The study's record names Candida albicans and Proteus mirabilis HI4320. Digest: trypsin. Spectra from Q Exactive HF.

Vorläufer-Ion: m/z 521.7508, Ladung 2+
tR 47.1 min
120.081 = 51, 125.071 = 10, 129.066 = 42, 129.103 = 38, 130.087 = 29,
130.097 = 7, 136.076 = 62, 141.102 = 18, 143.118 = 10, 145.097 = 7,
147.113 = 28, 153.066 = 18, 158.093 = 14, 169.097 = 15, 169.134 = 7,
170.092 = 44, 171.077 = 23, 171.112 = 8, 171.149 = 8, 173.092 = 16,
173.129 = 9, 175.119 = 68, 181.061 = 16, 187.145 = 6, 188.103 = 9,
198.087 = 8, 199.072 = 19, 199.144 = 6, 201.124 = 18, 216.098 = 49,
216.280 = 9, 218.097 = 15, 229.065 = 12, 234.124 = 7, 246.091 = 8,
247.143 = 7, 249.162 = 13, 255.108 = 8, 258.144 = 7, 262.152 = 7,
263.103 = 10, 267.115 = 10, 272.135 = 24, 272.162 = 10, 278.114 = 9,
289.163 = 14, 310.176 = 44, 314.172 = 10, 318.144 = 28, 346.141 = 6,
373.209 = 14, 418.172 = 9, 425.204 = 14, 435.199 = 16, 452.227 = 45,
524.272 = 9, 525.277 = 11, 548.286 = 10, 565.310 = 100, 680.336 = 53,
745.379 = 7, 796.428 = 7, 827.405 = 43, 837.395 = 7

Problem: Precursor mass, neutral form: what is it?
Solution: The value is 1041.487 Da, the product of (m/z − 1.00728) and 2.

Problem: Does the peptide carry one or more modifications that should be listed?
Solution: No, none.

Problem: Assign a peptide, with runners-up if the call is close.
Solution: TNFDLYNR
Estimated confidence: confident

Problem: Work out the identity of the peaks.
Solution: y4 = 565.310, y1 = 175.119, imm. Y = 136.076, y5 = 680.336, imm. F = 120.081, b2 = 216.098, y3 = 452.227, y6 = 827.405, y2-17 = 272.135, b2-17 = 199.072, y3-17 = 435.199, y2 = 289.163, y1-17 = 158.093, int. FD = 263.103, y4-17 = 548.286, int. YN = 278.114, a2 = 188.103, b2-18 = 198.087, b3-17 = 346.141

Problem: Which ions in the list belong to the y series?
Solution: y1, y2, y3, y4, y5 and y6.

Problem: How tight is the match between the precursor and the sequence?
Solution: By calculation the m/z is 521.7513, which means an error of -0.9 ppm.

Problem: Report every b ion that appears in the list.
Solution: b2.